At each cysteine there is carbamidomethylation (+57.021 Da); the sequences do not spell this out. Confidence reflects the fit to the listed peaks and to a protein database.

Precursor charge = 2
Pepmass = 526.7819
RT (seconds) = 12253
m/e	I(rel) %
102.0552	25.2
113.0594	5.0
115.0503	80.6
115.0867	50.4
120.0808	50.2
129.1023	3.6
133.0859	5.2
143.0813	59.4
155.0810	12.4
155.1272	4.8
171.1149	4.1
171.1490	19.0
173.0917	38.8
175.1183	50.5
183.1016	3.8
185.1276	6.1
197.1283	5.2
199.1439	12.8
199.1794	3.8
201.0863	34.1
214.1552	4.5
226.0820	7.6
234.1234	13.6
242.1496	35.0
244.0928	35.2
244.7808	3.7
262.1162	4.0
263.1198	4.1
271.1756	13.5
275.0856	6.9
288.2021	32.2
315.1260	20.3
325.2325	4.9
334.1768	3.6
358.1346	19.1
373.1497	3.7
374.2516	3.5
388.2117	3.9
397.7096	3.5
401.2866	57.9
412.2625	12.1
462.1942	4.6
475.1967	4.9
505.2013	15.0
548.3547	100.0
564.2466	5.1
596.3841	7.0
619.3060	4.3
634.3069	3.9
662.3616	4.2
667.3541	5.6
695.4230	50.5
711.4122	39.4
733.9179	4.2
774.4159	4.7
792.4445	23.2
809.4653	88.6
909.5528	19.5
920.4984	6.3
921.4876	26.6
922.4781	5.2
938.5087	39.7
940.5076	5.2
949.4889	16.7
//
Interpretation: (carb)-AENFFILR - 99%
PTMs: carbamylation on the N-terminus
Theoretical neutral mass: 1051.5451 Da
Precursor mass error: +4.0 ppm
Matched intensity: 59%
Bond coverage: 7 of 7
Order taken from the database: none
Assigned peaks: 175.12 y1; 288.20 y2; 401.29 y3; 548.35 y4; 695.42 y5; 809.47 y6; 938.51 y7; 115.05 b1; 244.09 b2; 358.13 b3; 505.20 b4; 271.18 y2-NH3; 792.44 y6-NH3; 920.50 y7-H2O; 921.49 y7-NH3; 226.08 b2-H2O; 234.12 int NF-CO; 262.12 int NF; 102.06 immonium E; 120.08 immonium F

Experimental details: This sample is of Homo sapiens origin. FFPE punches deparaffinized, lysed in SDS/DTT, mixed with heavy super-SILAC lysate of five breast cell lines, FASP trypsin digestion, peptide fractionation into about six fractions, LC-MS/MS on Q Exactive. Conditions of this sample: material: breast tumour tissue (FFPE) spiked with super-SILAC mix. The protease here was trypsin. Fragmentation = HCD.